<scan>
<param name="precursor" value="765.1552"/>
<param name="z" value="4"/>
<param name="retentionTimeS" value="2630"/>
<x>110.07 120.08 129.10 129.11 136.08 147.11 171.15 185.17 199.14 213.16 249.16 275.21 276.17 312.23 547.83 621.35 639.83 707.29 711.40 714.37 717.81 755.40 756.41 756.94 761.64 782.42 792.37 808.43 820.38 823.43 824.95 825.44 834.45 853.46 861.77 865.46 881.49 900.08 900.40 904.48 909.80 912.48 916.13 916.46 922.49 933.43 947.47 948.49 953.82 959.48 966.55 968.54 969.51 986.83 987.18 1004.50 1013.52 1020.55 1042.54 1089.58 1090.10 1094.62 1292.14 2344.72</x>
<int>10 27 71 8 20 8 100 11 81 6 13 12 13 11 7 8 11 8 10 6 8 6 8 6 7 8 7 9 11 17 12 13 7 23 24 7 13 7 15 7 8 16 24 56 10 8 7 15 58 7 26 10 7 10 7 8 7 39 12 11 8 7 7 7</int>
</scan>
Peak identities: 171.15 -> a2 | 199.14 -> b2 | 129.10 -> y1-H2O | 953.82 -> y26+++ | 916.46 -> y25+++ isotope | 1020.55 -> y19++ | 120.08 -> imm F | 966.55 -> y9 | 916.13 -> y25+++ | 861.77 -> y24+++ | 853.46 -> y8 | 136.08 -> imm Y | 823.43 -> y23+++ | 276.17 -> internal FK | 275.21 -> y2 | 185.17 -> internal VL-CO | 312.23 -> b3 | 110.07 -> imm H | 711.40 -> y6 | 922.49 -> y17++ | 986.83 -> y27+++ | 621.35 -> y11++ | 782.42 -> y7 | 147.11 -> y1 | 547.83 -> y10++ | 1094.62 -> y10 | 1292.14 -> y24++ | 213.16 -> internal VL
Top hit: VVLYDGSFHPVDSSELAFKIAASMAFKK [secure, 99%]
Modified residues: none
Elemental formula: C142H217N33O40S
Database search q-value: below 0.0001
Protein: Elongation factor G (SAMN02745219_00901, A0A1M6DGA6)
Residues: 539-566
Order not fixed by the main ion series: G6-H9, P10-V11, D12-A17, S23-F26

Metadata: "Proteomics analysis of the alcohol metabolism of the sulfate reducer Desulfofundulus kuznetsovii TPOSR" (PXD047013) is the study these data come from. Origin (species): Desulfofundulus sp. TPOSR. Recorded for this sample: strain: TPOSR (DSM 110707); genome: GCF_011393055.1; material: cells; treatment: lactate (20 mM) as electron donor; time: mid-exponential phase. Peptides were generated by digestion with trypsin. MS2 spectra: HCD, acquired on Orbitrap Exploris 480.